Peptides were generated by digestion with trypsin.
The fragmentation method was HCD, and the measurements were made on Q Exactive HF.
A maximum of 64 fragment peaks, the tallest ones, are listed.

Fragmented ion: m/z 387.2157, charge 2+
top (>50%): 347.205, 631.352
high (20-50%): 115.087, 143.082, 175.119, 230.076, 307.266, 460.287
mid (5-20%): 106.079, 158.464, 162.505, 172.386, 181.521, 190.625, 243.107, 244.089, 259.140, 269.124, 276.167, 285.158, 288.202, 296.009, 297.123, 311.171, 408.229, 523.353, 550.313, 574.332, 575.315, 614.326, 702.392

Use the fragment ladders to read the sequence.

The precursor ion at m/z 387.2157 carries charge 2+, so its neutral mass is 772.417 Da.

y ladder (C-terminus first), start = water + proton (19.018):
y1 175.119: +156.101 = R
y2 276.167: +101.048 = T
y3 347.205: +71.038 = A
y4 460.287: +113.082 = L/I
y5 574.332: +114.045 = N
y6 631.352: +57.020 = G
y7 702.392: +71.040 = A
Last y ion to whole peptide (MH+): 71.03 = A

The matching sequence is AAGNLATR, which has a calculated mass of 772.419 Da. Caveat: nothing in these steps tells L from I.

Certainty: 99%
What each peak is: a2 = 115.087; b2 = 143.082; y1 = 175.119; int. AGN = 243.107; y2-NH3 = 259.140; y2 = 276.167; int. GNL = 285.158; b4-NH3 = 297.123; y3 = 347.205; y4 = 460.287; y5 = 574.332; y6-NH3 = 614.326; y6 = 631.352; y7 = 702.392